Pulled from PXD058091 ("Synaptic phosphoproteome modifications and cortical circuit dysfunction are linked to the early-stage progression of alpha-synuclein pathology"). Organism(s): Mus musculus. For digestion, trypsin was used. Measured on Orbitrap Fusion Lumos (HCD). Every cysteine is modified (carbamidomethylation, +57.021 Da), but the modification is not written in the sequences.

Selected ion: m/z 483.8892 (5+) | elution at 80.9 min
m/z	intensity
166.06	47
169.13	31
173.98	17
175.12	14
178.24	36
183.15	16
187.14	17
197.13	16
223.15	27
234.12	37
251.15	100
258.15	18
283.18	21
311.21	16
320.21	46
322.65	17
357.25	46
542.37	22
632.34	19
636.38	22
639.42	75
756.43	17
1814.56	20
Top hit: IHPVDKLTIQGLKDFAPGKPLK (confidence 60%)
Observed mass: 2414.410 Da
Labelled peaks:
ion	m/z
internal PV-CO	169.13
internal PV	197.13
a2	223.15
b2	251.15
internal PGK	283.18
y6^2	320.21
y3	357.25
y5	542.37
y6	639.42